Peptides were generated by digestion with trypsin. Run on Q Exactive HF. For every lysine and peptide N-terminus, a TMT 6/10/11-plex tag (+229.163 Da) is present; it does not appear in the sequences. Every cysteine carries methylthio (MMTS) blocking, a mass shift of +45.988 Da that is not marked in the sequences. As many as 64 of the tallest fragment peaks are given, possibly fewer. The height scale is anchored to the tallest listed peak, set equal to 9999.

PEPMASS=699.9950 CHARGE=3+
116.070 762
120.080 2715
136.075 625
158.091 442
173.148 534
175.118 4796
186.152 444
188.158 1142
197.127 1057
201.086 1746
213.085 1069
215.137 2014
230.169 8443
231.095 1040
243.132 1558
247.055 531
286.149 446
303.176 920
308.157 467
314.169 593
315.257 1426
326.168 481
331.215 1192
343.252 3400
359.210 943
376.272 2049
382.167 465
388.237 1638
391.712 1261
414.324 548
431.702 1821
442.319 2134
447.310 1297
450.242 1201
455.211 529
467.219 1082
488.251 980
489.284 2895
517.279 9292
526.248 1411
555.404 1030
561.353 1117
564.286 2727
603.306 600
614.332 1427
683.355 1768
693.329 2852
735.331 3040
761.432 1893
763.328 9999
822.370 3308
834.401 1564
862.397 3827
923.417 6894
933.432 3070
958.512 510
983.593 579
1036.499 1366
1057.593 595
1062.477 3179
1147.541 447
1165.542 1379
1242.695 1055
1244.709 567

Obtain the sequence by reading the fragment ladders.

The precursor at m/z 699.9950 with charge 3+ has a neutral mass of 2096.963 Da.

Take water plus a proton (19.018) as the start and read the y series from the C-terminus:
y1 175.118: +156.100 = R
y2 303.176: +128.058 = Q
y3 450.242: +147.066 = F
y4 564.286: +114.044 = N
y5 693.329: +129.043 = E
y6 822.370: +129.041 = E
y7 923.417: +101.047 = T
y8 1036.499: +113.082 = L/I
y9 1165.542: +129.043 = E
MH+ exceeds the last y ion by 932.43, corresponding to a gap, left open

b series read N-terminus first; origin at a proton (1.007):
b1 331.215: +330.208 = T with the terminal +229.16
b2 388.237: +57.022 = G
b3 517.279: +129.042 = E
b4 614.332: +97.053 = P
b5 763.328: +148.996 = C(+45.99)
b6 862.397: +99.069 = V
b7 933.432: +71.035 = A
b8 1062.477: +129.045 = E

The peptide matched here is TGEPCVAELTEENFQR; its mass is calculated as 2096.971 Da. The mass differences alone cannot distinguish L from I.

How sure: 0.99
Fragment annotation: 120.08 imm. F; 158.09 y1-17; 175.12 y1; 197.13 internal LT-18; 201.09 internal AE; 213.09 internal TE-18; 215.14 internal LT; 230.17 whole tag; 231.10 internal TE; 243.13 internal EL; 247.06 internal PC; 286.15 y2-17; 303.18 y2; 314.17 internal AEL; 331.22 b1; 388.24 b2; 450.24 y3; 489.28 a3; 517.28 b3; 564.29 y4; 614.33 b4; 693.33 y5; 735.33 a5; 763.33 b5; 822.37 y6; 834.40 a6; 862.40 b6; 923.42 y7; 933.43 b7; 1036.50 y8; 1062.48 b8; 1147.54 y9-18; 1165.54 y9
Looks chimeric with: LVILEGELER, 2+, precursor 700.42. Ions: 442.32 b2; 555.40 b3; 603.31 y5; 958.51 y8; 983.59 b7